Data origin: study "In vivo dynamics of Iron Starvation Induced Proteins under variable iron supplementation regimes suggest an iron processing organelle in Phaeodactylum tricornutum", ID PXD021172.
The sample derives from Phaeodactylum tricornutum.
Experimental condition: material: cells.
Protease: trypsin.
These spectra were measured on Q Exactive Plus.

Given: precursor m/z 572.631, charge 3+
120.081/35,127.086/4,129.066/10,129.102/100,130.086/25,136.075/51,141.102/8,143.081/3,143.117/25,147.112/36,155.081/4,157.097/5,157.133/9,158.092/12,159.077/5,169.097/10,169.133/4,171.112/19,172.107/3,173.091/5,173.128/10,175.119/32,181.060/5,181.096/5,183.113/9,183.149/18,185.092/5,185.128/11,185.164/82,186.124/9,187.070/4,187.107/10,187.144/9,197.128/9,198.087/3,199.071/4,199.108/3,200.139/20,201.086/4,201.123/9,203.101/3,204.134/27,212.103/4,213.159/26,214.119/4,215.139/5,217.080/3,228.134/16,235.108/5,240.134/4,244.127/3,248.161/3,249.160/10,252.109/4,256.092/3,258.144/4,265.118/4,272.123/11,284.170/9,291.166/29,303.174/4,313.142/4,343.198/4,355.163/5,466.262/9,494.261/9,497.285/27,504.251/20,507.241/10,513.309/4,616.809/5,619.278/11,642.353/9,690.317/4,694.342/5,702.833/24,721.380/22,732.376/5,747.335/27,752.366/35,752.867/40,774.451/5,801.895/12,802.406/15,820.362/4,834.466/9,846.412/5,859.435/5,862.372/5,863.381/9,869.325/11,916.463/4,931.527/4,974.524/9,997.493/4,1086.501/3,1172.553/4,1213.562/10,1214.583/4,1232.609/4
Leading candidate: IVVD[Carbamidomethyl]TLRPEESESGK
Certainty: 90%
Elemental formula: C72H122N20O28
Calculated mass: 1714.8737 Da
Taxon: Phaeodactylum tricornutum
Measured neutral mass: 1714.871 Da
Identified fragments:
129.102: y1-H2O
185.164: a2
752.867: y13^2 13C
147.112: y1
752.366: y13^2
291.166: y3
204.134: y2
213.159: b2
130.086: y1-NH3
702.833: y12^2
801.895: y14^2
187.107: y2-NH3
507.241: y5
186.124: y2-H2O
466.262: b4-H2O
862.372: y8
616.809: y11^2
1232.609: y11